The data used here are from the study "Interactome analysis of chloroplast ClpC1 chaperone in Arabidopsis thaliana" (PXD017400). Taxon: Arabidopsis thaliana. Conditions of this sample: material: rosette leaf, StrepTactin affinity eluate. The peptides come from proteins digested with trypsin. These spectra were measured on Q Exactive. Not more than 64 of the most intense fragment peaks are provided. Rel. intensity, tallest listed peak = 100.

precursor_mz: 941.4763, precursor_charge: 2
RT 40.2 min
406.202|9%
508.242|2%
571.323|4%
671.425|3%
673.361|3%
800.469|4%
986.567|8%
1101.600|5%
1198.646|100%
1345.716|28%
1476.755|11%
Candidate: IEYMFPDSVEVQGLVR - 0.90
Elemental formula: C85H132N20O26S | Error: +2.0 ppm | Explained intensity: 97% | Bonds covered: 7 of 15 | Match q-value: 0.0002 | Precursor neutral mass: 1880.938 Da
Peaks accounted for: {"406.202": "b3+", "671.425": "y6+", "673.361": "y12++", "800.469": "y7+", "986.567": "y9+", "1101.600": "y10+", "1198.646": "y11+", "1345.716": "y12+", "1476.755": "y13+"}